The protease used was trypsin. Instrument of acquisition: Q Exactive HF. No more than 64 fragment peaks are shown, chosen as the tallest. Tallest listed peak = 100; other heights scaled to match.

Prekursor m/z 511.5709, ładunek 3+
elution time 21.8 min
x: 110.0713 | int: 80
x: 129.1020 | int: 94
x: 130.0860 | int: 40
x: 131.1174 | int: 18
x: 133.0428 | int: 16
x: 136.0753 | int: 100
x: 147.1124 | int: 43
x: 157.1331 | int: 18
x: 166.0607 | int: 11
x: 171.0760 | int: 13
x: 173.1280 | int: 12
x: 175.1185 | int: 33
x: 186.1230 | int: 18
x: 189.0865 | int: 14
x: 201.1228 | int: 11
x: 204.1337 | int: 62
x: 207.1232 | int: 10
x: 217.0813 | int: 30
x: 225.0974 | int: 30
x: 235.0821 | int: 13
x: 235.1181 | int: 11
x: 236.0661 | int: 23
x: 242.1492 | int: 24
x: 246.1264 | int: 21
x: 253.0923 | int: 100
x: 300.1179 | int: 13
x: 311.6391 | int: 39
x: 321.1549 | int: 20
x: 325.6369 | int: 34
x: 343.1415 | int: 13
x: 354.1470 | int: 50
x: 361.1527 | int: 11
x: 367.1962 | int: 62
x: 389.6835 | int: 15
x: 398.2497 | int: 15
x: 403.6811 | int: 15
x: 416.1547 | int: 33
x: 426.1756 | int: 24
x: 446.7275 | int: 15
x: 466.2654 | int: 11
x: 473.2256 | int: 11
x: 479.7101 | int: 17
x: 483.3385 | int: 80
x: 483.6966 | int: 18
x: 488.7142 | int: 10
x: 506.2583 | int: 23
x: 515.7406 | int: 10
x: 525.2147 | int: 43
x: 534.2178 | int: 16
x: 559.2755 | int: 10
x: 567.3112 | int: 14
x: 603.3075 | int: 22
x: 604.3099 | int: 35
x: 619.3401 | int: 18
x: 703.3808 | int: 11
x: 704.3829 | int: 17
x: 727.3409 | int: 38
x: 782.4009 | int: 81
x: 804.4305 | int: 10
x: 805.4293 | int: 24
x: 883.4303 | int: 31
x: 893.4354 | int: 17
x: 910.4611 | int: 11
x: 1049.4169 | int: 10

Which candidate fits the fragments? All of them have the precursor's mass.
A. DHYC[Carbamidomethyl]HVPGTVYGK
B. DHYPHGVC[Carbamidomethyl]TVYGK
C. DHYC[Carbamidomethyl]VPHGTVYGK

DHYPHGVC[Carbamidomethyl]TVYGK, choice B. For the b and y ions, the match counts are 10 for A, 15 for B and 10 for C.

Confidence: very high
Annotated peaks: 110.07 is immonium H, 129.10 is y1-H2O, 130.09 is y1-NH3, 133.04 is immonium C(cam), 136.08 is immonium Y, 147.11 is y1, 173.13 is int. TV-CO, 186.12 is y2-H2O, 201.12 is int. TV, 204.13 is y2, 207.12 is int. PH-CO, 225.10 is a2, 235.08 is b2-H2O, 235.12 is int. PH, 253.09 is b2, 325.64 is b5²⁺, 343.14 is int. VC[Carbamidomethyl]T-H2O, 354.15 is b6²⁺, 361.15 is int. VC[Carbamidomethyl]T, 367.20 is y3, 403.68 is b7²⁺, 416.15 is b3, 466.27 is y4, 473.23 is y12³⁺, 483.70 is b8²⁺, 525.21 is b9-H2O²⁺, 534.22 is b9²⁺, 559.28 is y10²⁺, 567.31 is y5, 727.34 is y6, 883.43 is y8, 1049.42 is b9-H2O
Looks chimeric with: IQYLSQGSK [z=2] - 242.15 is b2, 506.26 is y5, 619.34 is y6, 782.40 is y7, 910.46 is y8